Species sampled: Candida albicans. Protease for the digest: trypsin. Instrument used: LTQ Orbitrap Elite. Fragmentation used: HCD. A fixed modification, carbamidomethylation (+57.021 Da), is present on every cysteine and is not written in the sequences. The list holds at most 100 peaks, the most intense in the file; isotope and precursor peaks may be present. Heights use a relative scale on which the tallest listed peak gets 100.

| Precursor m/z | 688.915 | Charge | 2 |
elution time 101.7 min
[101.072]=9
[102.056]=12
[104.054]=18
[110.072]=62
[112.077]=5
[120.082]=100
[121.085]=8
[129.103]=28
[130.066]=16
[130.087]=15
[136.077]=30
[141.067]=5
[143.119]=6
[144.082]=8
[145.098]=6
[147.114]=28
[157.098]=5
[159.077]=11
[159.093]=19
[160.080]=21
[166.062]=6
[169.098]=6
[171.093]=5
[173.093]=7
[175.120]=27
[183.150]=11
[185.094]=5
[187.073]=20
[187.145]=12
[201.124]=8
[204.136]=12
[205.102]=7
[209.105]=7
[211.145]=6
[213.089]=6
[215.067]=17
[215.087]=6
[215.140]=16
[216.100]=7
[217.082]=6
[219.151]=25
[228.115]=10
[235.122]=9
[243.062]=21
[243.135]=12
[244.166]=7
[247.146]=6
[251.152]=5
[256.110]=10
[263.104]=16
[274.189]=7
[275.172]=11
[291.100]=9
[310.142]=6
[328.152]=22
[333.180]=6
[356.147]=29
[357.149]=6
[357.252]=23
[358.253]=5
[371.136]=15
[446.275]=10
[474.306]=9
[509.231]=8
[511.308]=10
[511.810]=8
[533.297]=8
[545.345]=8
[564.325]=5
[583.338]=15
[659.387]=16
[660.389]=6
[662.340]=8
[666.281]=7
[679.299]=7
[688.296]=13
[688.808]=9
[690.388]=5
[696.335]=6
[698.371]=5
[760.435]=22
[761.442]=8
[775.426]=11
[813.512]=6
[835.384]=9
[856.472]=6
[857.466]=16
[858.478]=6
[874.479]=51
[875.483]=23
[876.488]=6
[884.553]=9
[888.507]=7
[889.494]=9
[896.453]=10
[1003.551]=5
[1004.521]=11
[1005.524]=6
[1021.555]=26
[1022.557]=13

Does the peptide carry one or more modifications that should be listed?
Modifications to report: none.

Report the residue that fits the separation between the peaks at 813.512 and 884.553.
Gap: 71.041 | Match: alanine (A) | Residue mass: 71.037

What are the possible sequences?
ELIHALETLPIK, probability 99%

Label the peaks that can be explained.
a1 = 102.056, imm H = 110.072, y1-H2O = 129.103, y1-NH3 = 130.087, y1 = 147.114, a2 = 215.140, b2 = 243.135, y3 = 357.252, y3 iso1 = 358.253, y9^2 = 511.308, y9^2 iso1 = 511.810, b6-H2O = 659.387, b6-H2O iso1 = 660.389, y7 = 813.512, y8 = 884.553

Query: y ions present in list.
y1, y3, y7, y8 and y9.

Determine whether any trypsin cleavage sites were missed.
No.

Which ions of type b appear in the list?
b2.

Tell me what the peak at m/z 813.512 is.
Identity of m/z 813.512: y7 - the last 7 residues (LETLPIK), charge 1+.